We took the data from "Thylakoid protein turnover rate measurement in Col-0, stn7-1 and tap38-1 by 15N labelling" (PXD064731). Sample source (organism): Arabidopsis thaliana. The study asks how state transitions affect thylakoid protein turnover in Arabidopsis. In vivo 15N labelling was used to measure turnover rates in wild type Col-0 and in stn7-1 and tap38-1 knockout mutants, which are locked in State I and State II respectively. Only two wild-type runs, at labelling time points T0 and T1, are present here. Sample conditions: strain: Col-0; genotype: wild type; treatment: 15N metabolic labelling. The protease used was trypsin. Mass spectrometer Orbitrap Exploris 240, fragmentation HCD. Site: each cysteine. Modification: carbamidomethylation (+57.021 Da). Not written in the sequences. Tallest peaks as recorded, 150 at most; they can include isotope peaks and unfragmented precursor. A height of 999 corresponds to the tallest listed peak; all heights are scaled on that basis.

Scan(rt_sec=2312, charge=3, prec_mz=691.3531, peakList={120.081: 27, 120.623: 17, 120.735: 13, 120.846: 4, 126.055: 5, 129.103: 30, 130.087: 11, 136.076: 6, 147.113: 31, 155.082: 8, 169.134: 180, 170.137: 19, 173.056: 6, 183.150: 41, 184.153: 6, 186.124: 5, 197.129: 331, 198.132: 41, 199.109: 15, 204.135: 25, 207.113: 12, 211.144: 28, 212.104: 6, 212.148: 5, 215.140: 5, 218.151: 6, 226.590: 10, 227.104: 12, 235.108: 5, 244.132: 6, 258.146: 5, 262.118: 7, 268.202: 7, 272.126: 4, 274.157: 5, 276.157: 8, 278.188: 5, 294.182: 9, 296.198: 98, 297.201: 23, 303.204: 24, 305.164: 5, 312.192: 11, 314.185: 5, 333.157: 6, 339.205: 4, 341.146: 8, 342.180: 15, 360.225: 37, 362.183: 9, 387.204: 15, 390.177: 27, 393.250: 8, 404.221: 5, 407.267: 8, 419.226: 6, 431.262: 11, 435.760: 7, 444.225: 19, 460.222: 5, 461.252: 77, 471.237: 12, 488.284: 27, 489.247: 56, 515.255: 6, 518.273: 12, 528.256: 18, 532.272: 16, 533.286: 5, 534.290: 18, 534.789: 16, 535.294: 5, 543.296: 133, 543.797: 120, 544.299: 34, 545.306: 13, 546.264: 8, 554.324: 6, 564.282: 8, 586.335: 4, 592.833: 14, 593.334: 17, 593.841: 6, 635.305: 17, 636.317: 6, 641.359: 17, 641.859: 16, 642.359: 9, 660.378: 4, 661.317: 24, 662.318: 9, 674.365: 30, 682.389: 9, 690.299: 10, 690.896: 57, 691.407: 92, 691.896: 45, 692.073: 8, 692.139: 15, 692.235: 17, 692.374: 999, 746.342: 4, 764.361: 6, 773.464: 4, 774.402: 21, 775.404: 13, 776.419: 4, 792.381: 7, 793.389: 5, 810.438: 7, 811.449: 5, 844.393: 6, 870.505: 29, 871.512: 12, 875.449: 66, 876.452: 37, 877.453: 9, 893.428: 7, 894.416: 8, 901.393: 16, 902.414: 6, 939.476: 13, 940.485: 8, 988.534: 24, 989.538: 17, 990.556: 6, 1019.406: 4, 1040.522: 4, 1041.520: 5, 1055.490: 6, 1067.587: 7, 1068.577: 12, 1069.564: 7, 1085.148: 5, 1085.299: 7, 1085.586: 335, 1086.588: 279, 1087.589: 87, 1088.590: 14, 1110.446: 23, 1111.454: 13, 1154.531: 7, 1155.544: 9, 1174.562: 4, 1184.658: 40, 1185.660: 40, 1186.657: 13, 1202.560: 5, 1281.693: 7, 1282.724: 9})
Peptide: RSSGGMGGPGGPGFPLQIGQSK
Chance of being right: 60%
Not ruled out: none
Precursor neutral mass: 2071.037 Da
Fragment ions: 120.081 [imm F], 129.103 [y(1)-H2O], 130.087 [y(1)-NH3], 147.113 [y(1)], 258.146 [y(5)-NH3++], 419.226 [y(4)], 435.760 [y(8)++], 586.335 [y(11)++], 660.378 [y(6)], 773.464 [y(7)], 870.505 [y(8)], 871.512 [y(8) 13C], 901.393 [b(11)], 1055.490 [b(13)], 1202.560 [b(14)]
Likely also present: VPVPLTLEQQEK (2+, m/z 690.89): 197.129 [b(2)], 276.157 [y(2)], 296.198 [b(3)], 393.250 [b(4)], 532.272 [y(4)], 661.317 [y(5)], 774.402 [y(6)], 875.449 [y(7)], 988.534 [y(8)], 1085.586 [y(9)], 1184.658 [y(10)]